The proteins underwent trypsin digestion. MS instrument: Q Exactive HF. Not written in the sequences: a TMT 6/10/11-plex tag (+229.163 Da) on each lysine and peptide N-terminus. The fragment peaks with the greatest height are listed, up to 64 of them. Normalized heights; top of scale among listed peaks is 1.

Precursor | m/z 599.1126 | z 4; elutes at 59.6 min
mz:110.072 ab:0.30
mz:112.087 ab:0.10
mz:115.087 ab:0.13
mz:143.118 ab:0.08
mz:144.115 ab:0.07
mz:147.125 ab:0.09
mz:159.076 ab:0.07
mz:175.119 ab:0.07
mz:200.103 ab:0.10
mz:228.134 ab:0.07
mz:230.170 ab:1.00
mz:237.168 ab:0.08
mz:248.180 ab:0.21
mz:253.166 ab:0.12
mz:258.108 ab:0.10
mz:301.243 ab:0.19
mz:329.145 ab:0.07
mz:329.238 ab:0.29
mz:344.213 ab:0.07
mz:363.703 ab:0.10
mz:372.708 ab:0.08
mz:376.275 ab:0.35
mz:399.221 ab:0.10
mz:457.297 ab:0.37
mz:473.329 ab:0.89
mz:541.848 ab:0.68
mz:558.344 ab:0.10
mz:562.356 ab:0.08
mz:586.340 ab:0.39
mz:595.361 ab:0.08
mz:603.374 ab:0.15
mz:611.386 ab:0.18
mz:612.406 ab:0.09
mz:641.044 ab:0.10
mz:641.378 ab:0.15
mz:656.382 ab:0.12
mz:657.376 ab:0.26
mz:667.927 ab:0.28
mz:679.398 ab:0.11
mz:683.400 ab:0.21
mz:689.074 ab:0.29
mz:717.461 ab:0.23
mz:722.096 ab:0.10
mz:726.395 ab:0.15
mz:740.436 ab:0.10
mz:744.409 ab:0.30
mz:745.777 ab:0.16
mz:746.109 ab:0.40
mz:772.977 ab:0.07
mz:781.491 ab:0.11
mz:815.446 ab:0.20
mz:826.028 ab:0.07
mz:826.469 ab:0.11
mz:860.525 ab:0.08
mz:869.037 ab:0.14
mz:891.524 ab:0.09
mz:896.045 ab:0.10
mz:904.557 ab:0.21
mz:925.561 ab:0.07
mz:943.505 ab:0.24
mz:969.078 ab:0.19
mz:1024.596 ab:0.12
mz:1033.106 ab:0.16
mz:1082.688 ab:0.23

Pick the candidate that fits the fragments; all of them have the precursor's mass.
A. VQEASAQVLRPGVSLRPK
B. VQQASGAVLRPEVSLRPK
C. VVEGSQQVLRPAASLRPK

VQEASAQVLRPGVSLRPK, listed as A. Per candidate, the matched b and y ions number 21 for A, 13 for B and 9 for C.

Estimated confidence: almost certain
Ion assignments:
- 112.087: immonium R-NH3
- 159.076: int(AS)
- 200.103: int(AQ)
- 228.134: int(QV)
- 230.170: tag ion
- 237.168: y2^2
- 258.108: int(QE)
- 301.243: a1
- 329.145: int(QEA)
- 329.238: b1
- 376.275: y1
- 457.297: b2
- 473.329: y2
- 541.848: y8^2
- 558.344: a3
- 586.340: b3
- 603.374: y15^3
- 611.386: y9-NH3^2
- 612.406: y3-NH3
- 641.044: b16^3
- 641.378: b16^3 13C
- 656.382: b10^2
- 657.376: b4
- 667.927: y10-NH3^2
- 689.074: y17^3
- 717.461: y11-NH3^2
- 726.395: b5-H2O
- 744.409: b5
- 781.491: y12-NH3^2
- 815.446: b6
- 826.469: b14^2
- 860.525: y14-NH3^2
- 869.037: y14^2
- 896.045: y15-NH3^2
- 904.557: y15^2
- 943.505: b7
- 969.078: y16^2
- 1024.596: y17-NH3^2
- 1033.106: y17^2
- 1082.688: y8